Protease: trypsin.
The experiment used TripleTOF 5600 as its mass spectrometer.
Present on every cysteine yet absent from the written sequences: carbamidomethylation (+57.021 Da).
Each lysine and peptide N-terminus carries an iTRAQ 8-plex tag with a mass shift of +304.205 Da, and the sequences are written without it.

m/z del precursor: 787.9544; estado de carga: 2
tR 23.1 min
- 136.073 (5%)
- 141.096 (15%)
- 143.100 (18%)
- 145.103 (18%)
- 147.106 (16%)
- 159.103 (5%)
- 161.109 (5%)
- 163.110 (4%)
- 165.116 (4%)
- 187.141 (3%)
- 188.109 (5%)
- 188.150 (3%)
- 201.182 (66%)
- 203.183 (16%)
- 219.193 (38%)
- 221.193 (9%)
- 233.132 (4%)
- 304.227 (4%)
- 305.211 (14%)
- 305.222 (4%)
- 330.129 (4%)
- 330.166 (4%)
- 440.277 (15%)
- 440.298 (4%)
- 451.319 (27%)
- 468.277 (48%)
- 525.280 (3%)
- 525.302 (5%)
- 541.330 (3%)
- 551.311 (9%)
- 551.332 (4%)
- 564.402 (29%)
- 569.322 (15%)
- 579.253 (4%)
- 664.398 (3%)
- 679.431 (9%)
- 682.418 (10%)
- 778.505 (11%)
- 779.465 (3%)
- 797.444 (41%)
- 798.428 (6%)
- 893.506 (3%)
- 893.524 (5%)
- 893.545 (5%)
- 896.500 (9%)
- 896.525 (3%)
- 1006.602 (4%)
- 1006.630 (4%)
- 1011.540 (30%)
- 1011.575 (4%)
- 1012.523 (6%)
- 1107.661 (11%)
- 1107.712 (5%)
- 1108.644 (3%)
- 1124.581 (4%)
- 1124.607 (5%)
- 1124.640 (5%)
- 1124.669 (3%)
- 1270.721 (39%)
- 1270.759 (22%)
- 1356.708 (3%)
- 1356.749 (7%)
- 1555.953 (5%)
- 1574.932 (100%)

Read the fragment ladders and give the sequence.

With a charge of 2+, the precursor at m/z 787.9544 amounts to 1573.894 Da as a neutral molecule.

y ions: C-terminus first, starting mass water plus a proton (19.018):
y1 451.319: +432.301 = K(+304.21)
y2 564.402: +113.083 = L/I
y3 679.431: +115.029 = D
y4 778.505: +99.074 = V
y5 893.524: +115.019 = D
y6 1006.602: +113.078 = L/I
y7 1107.661: +101.059 = T
Whole peptide (MH+) minus the last y ion: 467.24 = Y with the terminal +304.21

Beginning at a proton (1.007), read the b ions from the N-terminus:
b1 468.277: +467.270 = Y with the terminal +304.21
b2 569.322: +101.045 = T
b3 682.418: +113.096 = L/I
b4 797.444: +115.026 = D
b5 896.500: +99.056 = V
b6 1011.540: +115.040 = D
b7 1124.607: +113.067 = L/I
From the end of the b ladder to the whole peptide (MH+, less water): 432.28 = K(+304.21)

Matched to YTLDVDLK, 1573.918 Da calc. The mass differences alone cannot distinguish L from I.

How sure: near certain, 99%
Annotation: Y immonium (136.073), intact tag (305.211), internal DVD (330.129), internal TLD (330.166), a1 (440.277), y1 (451.319), b1 (468.277), a2 (541.330), b2-H2O (551.311), y2 (564.402), b2 (569.322), b3-H2O (664.398), y3 (679.431), b3 (682.418), y4 (778.505), p-NH3++ (779.465), b4 (797.444), y5 (893.524), b5 (896.500), y6 (1006.602), b6 (1011.540), y7 (1107.661), b7 (1124.607), p (1574.932)